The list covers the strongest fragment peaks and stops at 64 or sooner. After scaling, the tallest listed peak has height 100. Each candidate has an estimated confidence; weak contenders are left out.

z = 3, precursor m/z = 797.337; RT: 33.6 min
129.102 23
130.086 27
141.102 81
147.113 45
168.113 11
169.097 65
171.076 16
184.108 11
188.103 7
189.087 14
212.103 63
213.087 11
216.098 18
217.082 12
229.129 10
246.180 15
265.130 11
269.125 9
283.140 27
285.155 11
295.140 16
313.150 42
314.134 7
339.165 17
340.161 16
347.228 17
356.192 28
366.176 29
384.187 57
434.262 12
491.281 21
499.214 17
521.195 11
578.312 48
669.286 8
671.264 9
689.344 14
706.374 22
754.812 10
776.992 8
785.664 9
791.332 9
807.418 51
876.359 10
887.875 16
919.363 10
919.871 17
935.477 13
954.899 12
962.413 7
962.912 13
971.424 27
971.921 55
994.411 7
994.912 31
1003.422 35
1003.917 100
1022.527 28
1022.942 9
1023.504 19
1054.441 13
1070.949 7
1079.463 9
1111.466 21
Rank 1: APNTPASGANGDGSM(+15.99)SQTQSGSTVK with an aluminium ion in place of three protons (+23.958 Da) (unlocalised)
Certainty: 0.90
Protein match: Protease 1 (P15636)
Residues: 287-311
Fragment annotation: 129.10: y1-H2O; 130.09: y1-NH3; 141.10: a2; 147.11: y1; 169.10: b2; 171.08: ST-H2O internal; 184.11: PN-CO internal; 188.10: NT-CO internal; 189.09: ST internal; 212.10: PN internal; 216.10: NT internal; 246.18: y2; 265.13: b3-H2O; 283.14: b3; 295.14: PNT-H2O internal; 313.15: PNT internal; 347.23: y3; 356.19: a4; 366.18: b4-H2O; 384.19: b4; 434.26: y4; 491.28: y5; 578.31: y6; 689.34: y7-NH3; 706.37: y7; 791.33: precursor-H2O³⁺; 807.42: y8; 876.36: y18²⁺; 887.88: y19-CH4SO²⁺; 919.87: y19²⁺; 935.48: y9; 971.92: y21-CH4SO²⁺; 994.91: y21-H2O²⁺; 1003.92: y21²⁺; 1054.44: y22²⁺; 1079.46: y23-CH4SO²⁺; 1111.47: y23²⁺

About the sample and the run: The biological source of the sample is Marchantia polymorpha. Proteins were digested with trypsin. The peptide ions were fragmented by HCD; the mass spectrometer was Orbitrap Exploris 480.